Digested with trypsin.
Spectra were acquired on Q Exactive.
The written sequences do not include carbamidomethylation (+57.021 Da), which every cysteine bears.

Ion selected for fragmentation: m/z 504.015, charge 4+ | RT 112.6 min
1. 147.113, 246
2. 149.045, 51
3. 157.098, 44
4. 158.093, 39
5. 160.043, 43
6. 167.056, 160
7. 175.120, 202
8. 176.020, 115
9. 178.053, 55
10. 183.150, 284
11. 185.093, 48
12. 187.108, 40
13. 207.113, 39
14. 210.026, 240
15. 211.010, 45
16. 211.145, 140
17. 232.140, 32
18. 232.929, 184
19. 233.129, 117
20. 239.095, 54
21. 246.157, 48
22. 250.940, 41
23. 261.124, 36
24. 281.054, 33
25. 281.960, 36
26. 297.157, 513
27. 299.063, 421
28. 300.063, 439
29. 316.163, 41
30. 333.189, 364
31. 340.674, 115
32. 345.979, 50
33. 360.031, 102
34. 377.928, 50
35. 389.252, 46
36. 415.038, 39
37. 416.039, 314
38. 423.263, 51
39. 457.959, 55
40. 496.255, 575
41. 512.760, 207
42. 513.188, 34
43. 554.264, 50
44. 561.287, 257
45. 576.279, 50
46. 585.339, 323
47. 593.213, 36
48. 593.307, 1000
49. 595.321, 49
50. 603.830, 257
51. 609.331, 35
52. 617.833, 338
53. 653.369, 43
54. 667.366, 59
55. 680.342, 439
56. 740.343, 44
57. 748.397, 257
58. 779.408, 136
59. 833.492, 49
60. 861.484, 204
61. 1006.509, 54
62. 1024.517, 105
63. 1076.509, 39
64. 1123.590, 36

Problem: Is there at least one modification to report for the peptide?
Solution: No modifications to list.

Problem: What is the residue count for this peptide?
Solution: The peptide is 17 residues long.

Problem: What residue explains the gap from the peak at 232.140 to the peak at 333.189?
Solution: The residue mass of threonine (T) is 101.048, which matches the gap of 101.049.

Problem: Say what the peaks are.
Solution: 157.098 (internal SP-CO); 158.093 (y1-NH3); 175.120 (y1); 183.150 (internal PI-CO); 185.093 (internal SP); 187.108 (internal VS); 211.145 (internal PI); 232.140 (y2); 233.129 (internal PY-CO); 261.124 (internal PY); 297.157 (y5²⁺); 316.163 (y3-NH3); 333.189 (y3); 340.674 (y6²⁺); 496.255 (y4); 512.760 (b8²⁺); 554.264 (b4); 561.287 (b9²⁺); 576.279 (y5-NH3); 593.307 (y5); 617.833 (b10²⁺); 667.366 (b11²⁺); 680.342 (y6); 779.408 (y7); 1006.509 (b8-H2O); 1024.517 (b8)

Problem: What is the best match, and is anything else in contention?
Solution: KFYDLNKDPIVSPYTGR (very strong, 99%)

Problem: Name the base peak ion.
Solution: m/z 593.307 is labelled y5, which refers to the last 5 residues (PYTGR), charge 1+.

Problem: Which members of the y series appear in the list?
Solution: y1, y2, y3, y4, y5, y6 and y7.